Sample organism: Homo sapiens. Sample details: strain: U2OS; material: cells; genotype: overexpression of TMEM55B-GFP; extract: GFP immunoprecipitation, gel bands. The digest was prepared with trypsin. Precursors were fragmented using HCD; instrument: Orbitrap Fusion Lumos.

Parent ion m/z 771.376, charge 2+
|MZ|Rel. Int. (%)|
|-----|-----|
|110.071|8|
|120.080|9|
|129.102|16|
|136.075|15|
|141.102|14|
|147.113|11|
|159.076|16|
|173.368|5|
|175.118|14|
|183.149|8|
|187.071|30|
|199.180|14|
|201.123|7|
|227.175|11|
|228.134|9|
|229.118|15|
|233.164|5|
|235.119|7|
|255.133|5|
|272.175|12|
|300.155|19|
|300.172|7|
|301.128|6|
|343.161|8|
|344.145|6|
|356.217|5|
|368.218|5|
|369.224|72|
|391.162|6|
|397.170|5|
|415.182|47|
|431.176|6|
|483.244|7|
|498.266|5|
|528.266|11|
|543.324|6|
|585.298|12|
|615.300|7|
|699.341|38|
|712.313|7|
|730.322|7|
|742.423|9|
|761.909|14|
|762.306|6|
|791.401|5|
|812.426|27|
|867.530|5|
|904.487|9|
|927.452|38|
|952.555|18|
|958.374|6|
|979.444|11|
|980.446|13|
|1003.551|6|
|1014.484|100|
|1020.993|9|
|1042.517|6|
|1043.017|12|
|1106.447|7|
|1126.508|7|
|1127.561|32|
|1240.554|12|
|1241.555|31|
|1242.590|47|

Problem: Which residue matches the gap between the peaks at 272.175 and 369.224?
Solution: Observed difference: 97.049. Matching residue: proline (P). Residue mass: 97.053.

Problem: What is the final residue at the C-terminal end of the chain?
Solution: R = arginine.

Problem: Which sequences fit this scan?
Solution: DALDLSDINSEPPR
Certainty: 99%

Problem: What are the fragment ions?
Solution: 175.118 y1+, 272.175 y2+, 369.224 y3+, 498.266 y4+, 585.298 y5+, 699.341 y6+, 812.426 y7+, 927.452 y8+, 1014.484 y9+, 1127.561 y10+, 1242.590 y11+, 187.071 b2+, 300.155 b3+, 415.182 b4+, 528.266 b5+, 615.300 b6+, 730.322 b7+, 397.170 b4-H2O+, 712.313 b7-H2O+, 159.076 a2+, 201.123 internal LS, 228.134 internal IN, 229.118 internal LD, 343.161 internal DIN, 431.176 internal DLSD